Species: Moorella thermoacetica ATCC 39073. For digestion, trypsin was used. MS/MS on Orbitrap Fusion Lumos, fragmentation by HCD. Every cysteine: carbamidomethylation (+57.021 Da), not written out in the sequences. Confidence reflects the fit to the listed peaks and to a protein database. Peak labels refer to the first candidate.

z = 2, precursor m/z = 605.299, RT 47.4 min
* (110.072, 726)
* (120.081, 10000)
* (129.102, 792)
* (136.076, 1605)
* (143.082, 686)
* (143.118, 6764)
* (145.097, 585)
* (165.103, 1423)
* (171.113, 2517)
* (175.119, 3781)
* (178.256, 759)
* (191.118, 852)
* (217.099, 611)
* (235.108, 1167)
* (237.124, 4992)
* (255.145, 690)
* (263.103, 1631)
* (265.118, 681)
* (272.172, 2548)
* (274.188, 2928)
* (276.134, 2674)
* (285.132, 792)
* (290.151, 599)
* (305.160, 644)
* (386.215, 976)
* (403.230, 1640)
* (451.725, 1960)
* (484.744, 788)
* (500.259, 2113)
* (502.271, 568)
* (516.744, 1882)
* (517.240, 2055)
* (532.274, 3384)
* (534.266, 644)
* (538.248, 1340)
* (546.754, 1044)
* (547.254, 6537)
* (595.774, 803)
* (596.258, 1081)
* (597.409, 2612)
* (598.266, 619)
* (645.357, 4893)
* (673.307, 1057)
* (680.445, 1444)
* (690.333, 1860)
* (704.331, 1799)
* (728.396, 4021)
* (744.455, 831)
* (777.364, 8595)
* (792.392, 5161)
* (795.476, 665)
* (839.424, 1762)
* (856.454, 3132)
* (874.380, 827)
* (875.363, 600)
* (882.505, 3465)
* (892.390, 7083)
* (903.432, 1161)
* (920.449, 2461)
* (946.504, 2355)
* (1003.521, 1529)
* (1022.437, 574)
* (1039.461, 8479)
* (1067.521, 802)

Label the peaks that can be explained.
175.119 → y1 +R
274.188 → y2 +V
403.230 → y3 +E
532.274 → y4 +E
645.357 → y5 +I
792.392 → y6 +M(+15.99)
920.449 → y7 +Q
1067.521 → y8 +F
534.266 → y8++
143.082 → b2 +AA
290.151 → b3 +F
728.396 → y6-CH4SO
856.454 → y7-CH4SO
903.432 → y7-NH3
451.725 → y7-H2O++
1003.521 → y8-CH4SO
120.081 → imm. F

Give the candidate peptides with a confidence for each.
AAFQM(+15.99)IEEVR
Estimated confidence: 0.99
Alternatives: -

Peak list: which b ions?
b2 and b3.

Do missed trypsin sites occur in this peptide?
No site was missed.

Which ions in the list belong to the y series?
y1, y2, y3, y4, y5, y6, y7 and y8.